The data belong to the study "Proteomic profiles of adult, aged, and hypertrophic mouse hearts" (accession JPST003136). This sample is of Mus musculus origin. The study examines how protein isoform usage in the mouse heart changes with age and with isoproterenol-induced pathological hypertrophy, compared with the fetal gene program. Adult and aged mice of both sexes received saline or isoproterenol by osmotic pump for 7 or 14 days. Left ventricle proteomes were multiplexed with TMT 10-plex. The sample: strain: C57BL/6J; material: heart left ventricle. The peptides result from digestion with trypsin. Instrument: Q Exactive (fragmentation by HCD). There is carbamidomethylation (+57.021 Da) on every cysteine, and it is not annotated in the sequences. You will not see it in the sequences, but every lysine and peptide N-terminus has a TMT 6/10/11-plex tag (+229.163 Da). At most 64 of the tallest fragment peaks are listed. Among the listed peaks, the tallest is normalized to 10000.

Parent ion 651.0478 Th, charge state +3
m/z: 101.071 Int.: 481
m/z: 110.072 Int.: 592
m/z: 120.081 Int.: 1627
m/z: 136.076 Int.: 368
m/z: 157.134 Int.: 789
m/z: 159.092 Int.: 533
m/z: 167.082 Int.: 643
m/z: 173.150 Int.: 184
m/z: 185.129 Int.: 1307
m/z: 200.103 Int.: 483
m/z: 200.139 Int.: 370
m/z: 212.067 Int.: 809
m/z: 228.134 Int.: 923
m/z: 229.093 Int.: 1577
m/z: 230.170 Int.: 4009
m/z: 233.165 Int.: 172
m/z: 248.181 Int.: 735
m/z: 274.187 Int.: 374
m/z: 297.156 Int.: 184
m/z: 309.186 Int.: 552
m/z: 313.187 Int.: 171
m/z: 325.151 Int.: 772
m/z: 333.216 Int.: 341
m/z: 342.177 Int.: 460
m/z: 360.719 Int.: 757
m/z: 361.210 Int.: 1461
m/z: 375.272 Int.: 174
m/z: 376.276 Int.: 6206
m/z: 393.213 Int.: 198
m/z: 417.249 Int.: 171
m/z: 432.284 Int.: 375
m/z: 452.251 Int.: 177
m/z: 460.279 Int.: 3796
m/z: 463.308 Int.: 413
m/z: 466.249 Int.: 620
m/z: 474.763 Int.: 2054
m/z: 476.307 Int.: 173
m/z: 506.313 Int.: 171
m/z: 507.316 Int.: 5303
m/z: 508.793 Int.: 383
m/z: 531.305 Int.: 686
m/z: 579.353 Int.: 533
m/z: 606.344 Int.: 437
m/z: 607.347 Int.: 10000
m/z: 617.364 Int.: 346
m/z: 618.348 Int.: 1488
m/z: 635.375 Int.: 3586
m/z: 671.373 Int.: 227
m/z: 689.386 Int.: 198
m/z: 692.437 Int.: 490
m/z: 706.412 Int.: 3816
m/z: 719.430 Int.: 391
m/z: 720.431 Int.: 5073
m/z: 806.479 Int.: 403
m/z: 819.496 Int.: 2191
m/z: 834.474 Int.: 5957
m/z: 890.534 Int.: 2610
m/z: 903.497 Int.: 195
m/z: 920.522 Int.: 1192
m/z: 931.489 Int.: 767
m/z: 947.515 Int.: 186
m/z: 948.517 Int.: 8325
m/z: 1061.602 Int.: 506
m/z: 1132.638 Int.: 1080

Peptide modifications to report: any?
No, nothing to report.

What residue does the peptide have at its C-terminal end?
The residue is lysine (K).

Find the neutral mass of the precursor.
It comes to 1950.122 Da, via (m/z − 1.00728) × 3.

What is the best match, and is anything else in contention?
MVFINNIALAQMK
Estimated confidence: high, 99%

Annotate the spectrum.
607.347 [b3] | 948.517 [b6] | 376.276 [y1] | 834.474 [b5] | 507.316 [y2] | 720.431 [b4] | 230.170 [tag ion] | 706.412 [y4] | 460.279 [b2] | 635.375 [y3] | 890.534 [y6] | 819.496 [y5] | 120.081 [Imm-F] | 229.093 [internal NN] | 618.348 [y3-NH3] | 361.210 [b1] | 185.129 [internal IA] | 920.522 [a6] | 1132.638 [b8] | 228.134 [internal IN] | 157.134 [internal IA-CO] | 931.489 [b6-NH3] | 579.353 [a3] | 1061.602 [b7] | 692.437 [a4] | 200.103 [internal AQ] | 101.071 [Imm-Q] | 342.177 [internal INN] | 806.479 [a5] | 432.284 [a2] | 200.139 [internal IN-CO] | 617.364 [y3-H2O] | 333.216 [a1] | 689.386 [y4-NH3] | 313.187 [internal LAQ]